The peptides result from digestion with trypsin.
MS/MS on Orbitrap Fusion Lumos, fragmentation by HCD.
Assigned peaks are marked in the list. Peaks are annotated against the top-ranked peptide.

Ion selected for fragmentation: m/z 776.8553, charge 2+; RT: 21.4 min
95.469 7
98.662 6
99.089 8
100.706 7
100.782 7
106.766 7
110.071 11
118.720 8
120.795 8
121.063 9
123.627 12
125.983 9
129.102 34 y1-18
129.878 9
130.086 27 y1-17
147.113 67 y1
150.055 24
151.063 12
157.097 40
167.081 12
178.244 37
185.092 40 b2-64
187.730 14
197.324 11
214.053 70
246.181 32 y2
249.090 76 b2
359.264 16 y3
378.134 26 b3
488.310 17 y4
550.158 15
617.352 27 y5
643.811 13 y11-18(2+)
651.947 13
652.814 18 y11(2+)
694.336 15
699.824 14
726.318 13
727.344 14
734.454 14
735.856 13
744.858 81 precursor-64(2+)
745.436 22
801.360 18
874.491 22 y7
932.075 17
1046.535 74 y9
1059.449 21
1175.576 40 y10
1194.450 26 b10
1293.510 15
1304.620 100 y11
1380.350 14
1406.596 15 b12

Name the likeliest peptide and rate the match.
TM(ox)EEGDEKEELVK, confident

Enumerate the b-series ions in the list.
b2, b3, b10 and b12.

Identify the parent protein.
DUF4290 domain-containing protein (PI172_0533, A0AAD1BI97), residues 126 to 138; the same sequence is also encoded elsewhere (other genes: 1).